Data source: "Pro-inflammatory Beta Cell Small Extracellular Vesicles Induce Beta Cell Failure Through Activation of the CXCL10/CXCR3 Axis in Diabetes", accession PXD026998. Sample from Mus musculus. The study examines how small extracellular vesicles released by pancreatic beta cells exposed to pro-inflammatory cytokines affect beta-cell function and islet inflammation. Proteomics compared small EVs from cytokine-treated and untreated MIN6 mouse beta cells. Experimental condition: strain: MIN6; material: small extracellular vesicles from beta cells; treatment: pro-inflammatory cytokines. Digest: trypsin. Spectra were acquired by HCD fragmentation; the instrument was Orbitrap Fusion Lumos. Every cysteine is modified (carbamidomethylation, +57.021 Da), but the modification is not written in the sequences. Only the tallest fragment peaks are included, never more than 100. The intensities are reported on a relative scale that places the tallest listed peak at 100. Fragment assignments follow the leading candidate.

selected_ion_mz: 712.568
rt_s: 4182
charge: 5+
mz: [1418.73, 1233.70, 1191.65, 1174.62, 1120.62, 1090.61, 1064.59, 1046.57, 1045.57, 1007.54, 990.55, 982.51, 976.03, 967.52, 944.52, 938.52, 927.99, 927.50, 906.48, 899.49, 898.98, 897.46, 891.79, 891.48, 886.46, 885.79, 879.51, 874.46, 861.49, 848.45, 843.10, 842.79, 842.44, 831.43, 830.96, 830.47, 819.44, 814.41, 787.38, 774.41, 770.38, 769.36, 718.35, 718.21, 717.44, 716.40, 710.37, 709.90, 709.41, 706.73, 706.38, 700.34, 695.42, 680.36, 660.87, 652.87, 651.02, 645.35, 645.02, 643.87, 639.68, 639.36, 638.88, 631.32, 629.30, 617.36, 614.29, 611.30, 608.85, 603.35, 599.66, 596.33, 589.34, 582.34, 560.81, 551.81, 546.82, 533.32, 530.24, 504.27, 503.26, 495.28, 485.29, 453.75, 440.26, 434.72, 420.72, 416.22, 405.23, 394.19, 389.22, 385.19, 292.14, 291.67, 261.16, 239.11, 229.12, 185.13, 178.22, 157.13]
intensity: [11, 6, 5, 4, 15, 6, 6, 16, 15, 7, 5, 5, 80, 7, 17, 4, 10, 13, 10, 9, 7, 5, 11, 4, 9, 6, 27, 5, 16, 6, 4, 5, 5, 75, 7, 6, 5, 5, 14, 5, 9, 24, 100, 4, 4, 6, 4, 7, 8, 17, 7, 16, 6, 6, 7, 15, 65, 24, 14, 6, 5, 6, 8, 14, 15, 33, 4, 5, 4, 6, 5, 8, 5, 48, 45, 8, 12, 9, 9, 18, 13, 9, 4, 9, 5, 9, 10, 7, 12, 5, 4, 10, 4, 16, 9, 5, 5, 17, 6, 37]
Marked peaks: nothing assigned
Suggested sequence: unidentified
Measured neutral mass: 3557.804 Da